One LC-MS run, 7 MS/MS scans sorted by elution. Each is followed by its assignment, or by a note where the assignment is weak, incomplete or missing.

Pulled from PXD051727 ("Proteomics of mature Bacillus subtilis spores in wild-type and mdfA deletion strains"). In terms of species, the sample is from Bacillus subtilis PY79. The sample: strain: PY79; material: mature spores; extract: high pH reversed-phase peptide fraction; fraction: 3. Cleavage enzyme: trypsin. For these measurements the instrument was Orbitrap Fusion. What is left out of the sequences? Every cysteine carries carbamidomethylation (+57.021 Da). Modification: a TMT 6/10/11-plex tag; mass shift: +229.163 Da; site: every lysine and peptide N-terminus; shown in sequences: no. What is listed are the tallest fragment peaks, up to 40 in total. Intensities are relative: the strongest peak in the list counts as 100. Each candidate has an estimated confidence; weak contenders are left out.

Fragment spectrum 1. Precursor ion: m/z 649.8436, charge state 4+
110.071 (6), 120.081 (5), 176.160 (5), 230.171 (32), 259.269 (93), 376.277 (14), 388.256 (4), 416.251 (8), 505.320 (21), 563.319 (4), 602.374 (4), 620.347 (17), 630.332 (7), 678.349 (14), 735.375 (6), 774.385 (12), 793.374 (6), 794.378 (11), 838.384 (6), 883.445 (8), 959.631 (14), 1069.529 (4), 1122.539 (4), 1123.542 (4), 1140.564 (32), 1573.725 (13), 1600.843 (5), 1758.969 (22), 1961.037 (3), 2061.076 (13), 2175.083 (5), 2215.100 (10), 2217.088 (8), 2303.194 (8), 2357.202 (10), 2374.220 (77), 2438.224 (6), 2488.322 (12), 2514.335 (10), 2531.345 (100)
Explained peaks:
376.277  y1
505.320  y2
602.374  y3
959.631  y4
1758.969  y11
1961.037  y13
838.384  b6
774.385  b6-64
1573.725  b13-64
120.081  imm(F)
230.171  cleaved tag
Possible peptides:
- GM(ox)TTSDFAEITTDKPEK plus a sodium ion in place of a proton (+21.982 Da), site not determined (prob. 40%)

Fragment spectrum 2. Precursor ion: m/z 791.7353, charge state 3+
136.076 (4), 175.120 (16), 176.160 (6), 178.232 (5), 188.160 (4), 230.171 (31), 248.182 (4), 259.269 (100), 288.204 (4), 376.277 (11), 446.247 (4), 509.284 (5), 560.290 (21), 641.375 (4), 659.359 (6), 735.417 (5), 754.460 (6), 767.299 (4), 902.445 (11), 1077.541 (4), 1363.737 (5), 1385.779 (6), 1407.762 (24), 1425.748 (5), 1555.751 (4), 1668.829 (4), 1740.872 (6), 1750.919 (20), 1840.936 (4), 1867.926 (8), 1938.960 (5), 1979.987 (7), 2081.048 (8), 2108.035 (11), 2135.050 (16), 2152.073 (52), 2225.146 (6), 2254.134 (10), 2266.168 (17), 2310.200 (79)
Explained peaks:
175.120  y1
288.204  y2
560.290  b3
659.359  b4
1555.751  b14
1668.829  b15
1867.926  b17
1938.960  b18
641.375  y6-64
754.460  y7-64
1385.779  y14-64
230.171  cleaved tag
Possible peptides:
- TNDVAGDGTTTATVLAQAM(ox)IR with a sodium ion in place of a proton (+21.982 Da); the site is not settled (prob. 40%)

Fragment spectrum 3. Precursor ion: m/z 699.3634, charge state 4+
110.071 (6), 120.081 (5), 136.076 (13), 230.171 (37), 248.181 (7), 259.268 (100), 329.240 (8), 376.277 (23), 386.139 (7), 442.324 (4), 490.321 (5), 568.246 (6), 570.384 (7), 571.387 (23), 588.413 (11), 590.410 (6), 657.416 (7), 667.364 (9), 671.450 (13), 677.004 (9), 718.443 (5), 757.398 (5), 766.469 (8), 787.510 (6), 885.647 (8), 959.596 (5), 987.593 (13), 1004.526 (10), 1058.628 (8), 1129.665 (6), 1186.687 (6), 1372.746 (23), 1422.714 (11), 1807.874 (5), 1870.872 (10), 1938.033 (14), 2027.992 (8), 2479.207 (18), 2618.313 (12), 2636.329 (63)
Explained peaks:
376.277  y1
490.321  y2
766.469  y4
1004.526  y6
1422.714  y10
1807.874  y15
787.510  b3
987.593  b5
1058.628  b6
1129.665  b7
1186.687  b8
1372.746  b10
959.596  a5
120.081  imm(F)
136.076  imm(Y)
230.171  cleaved tag
Possible peptides:
- AKEAEAAGADFVGDTDYINK + a sodium ion in place of a proton (+21.982 Da) (site open) (prob. 90%)

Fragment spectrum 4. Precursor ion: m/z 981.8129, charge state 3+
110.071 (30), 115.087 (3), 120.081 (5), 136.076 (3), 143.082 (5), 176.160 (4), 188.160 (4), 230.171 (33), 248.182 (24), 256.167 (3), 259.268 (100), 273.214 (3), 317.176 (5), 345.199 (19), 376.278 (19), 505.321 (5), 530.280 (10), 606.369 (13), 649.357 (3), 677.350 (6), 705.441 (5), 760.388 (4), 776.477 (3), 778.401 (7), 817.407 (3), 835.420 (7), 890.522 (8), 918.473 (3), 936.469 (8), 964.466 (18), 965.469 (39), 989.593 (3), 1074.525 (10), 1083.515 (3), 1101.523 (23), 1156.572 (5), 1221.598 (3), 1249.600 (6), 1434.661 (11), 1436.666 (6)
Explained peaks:
376.278  y1
505.321  y2
606.369  y3
705.441  y4
776.477  y5
890.522  y6
989.593  y7
345.199  b1
530.280  b3
677.350  b4
778.401  b5
835.420  b6
964.466  b7
1101.523  b8
1434.661  b11
1074.525  y17-17^2
760.388  b5-18
817.407  b6-18
1083.515  b8-18
649.357  a4
936.469  a7
110.071  imm(H)
120.081  imm(F)
230.171  cleaved tag
965.469  b7 isotope
Possible peptides:
- N(deam)ANFTGEHFADQEFDVNAVTEK selected as M+1 (prob. 90%)
Elemental formula: C124[13C]8H194N30[15N]2O44; Share of listed intensity explained: 62%

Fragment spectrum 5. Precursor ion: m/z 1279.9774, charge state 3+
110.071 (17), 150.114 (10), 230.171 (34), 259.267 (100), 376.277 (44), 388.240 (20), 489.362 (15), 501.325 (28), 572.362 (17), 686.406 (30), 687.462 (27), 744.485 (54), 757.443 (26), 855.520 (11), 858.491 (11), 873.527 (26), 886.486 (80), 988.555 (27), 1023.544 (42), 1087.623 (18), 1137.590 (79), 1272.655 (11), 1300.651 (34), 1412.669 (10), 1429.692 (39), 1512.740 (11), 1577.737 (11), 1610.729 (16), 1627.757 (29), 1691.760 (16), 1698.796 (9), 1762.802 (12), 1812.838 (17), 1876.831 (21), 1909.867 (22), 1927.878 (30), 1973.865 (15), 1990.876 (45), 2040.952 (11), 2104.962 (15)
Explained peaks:
376.277  y1
489.362  y2
687.462  y4
744.485  y5
873.527  y6
988.555  y7
1087.623  y8
388.240  b2
501.325  b3
572.362  b4
686.406  b5
757.443  b6
886.486  b7
1023.544  b8
1137.590  b9
1300.651  b10
1429.692  b11
1691.760  b13
1762.802  b14
1876.831  b15
1990.876  b16
855.520  y6-18
1412.669  b11-17
1512.740  b12-64
1627.757  b13-64
1698.796  b14-64
1812.838  b15-64
1973.865  b16-17
858.491  a7
1272.655  a10
110.071  imm(H)
230.171  cleaved tag
Possible peptides:
- SAIANAEHNYEM(ox)DANNLVISQAFVDEGPTLK selected as M+2 (prob. 65%)
- SAIANAEHNYEM(ox)DANN(deam)LVISQAFVDEGPTLK selected as M+1 (prob. 20%)
- SAIANAEHNYEM(ox)DANNLVISQ(deam)AFVDEGPTLK selected as M+1 (prob. 10%)
- SAIANAEHNYEM(ox)DAN(deam)NLVISQAFVDEGPTLK selected as M+1 (prob. 5%)
Deamidation and a 13C precursor both add about 1 Da.

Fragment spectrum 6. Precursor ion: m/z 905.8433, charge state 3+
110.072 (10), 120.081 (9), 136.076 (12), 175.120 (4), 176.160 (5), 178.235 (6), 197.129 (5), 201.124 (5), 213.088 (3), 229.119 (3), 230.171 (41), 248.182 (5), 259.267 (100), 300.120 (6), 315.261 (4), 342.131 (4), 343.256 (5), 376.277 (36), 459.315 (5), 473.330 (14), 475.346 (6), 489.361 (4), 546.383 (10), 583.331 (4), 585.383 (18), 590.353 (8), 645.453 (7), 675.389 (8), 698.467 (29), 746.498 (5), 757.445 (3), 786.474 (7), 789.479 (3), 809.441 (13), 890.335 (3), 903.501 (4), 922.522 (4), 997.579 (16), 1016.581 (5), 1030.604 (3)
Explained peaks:
376.277  y1
475.346  y2
546.383  y3
645.453  y4
746.498  y5
343.256  b1
585.383  b3
698.467  b4
997.579  b7
315.261  a1
300.120  internal PSD
230.171  cleaved tag
Possible peptides:
- LLEIPSDVTVTLNDNN(deam)TVAVK selected as M+1 (prob. 30%)
- LLEIPSDVTVTLNDN(deam)NTVAVK selected as M+1 (prob. 20%)
- LLEIPSDVTVTLN(deam)DNN(deam)TVAVK (prob. 15%)
- LLEIPSDVTVTLN(deam)DN(deam)NTVAVK (prob. 10%)

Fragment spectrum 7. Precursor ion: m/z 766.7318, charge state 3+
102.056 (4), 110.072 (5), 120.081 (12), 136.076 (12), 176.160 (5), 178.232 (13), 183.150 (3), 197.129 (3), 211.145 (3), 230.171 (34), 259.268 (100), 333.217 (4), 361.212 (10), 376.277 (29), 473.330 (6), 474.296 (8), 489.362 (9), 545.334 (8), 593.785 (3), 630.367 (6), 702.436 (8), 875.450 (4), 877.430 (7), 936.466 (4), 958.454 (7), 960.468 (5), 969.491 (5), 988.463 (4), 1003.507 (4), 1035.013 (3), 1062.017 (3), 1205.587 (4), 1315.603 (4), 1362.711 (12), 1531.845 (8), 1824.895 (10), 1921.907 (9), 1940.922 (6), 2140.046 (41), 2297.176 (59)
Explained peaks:
376.277  y1
936.466  y6
593.785  y8^2
1315.603  y9
877.430  y13^2
1824.895  y14
969.491  y15^2
361.212  b1
474.296  b2
545.334  b3
1362.711  b10
333.217  a1
102.056  imm(E)
230.171  cleaved tag
Possible peptides:
- MIAPVLEELDQEMGDK plus a sodium ion in place of a proton (+21.982 Da), site not determined (prob. 40%)